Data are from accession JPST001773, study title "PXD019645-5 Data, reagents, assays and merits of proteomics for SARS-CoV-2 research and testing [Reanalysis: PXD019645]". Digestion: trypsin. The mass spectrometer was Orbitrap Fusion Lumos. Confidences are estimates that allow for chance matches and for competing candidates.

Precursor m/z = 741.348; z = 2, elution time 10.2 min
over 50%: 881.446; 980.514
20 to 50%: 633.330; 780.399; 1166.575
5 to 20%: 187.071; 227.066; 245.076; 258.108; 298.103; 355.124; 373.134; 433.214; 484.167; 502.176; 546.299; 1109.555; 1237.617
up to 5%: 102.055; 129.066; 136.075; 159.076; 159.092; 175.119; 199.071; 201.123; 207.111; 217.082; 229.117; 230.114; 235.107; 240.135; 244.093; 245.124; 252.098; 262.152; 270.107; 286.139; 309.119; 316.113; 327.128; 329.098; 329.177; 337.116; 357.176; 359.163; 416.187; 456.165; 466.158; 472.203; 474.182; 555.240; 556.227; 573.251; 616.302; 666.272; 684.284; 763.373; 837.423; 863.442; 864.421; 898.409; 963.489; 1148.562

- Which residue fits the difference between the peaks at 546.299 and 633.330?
  Gap 87.031: serine (S), residue mass 87.032.

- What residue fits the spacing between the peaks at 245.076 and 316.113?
  The gap amounts to 71.037; the matching residue is alanine (A) at residue mass 71.037.

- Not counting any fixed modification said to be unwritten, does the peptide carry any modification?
  None to report.

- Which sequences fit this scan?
  EDAGEVTFSLGNSR (99%)

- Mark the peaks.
  102.055 a_1+ | 129.066 int. AG | 159.076 int. DA-CO | 175.119 y_1+ | 187.071 int. DA | 201.123 int. VT | 207.111 int. FS-CO | 217.082 a_2+ | 227.066 b_2-H2O+ | 229.117 int. EV | 235.107 int. FS | 244.093 int. DAG | 245.076 b_2+ | 245.124 y_2-NH3+ | 258.108 int. AGE | 262.152 y_2+ | 286.139 int. GEV | 298.103 b_3-H2O+ | 316.113 b_3+ | 355.124 b_4-H2O+ | 357.176 int. AGEV | 359.163 y_3-NH3+ | 373.134 b_4+ | 416.187 y_4-NH3+ | 433.214 y_4+ | 474.182 a_5+ | 484.167 b_5-H2O+ | 502.176 b_5+ | 546.299 y_5+ | 616.302 y_6-NH3+ | 633.330 y_6+ | 684.284 b_7-H2O+ | 763.373 y_7-NH3+ | 780.399 y_7+ | 863.442 y_8-H2O+ | 864.421 y_8-NH3+ | 881.446 y_8+ | 963.489 y_9-NH3+ | 980.514 y_9+ | 1109.555 y_10+ | 1148.562 y_11-H2O+ | 1166.575 y_11+ | 1237.617 y_12+

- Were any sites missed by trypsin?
  There are none.

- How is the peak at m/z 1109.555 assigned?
  m/z 1109.555 is y_10+: the last 10 residues (EVTFSLGNSR), charge 1+.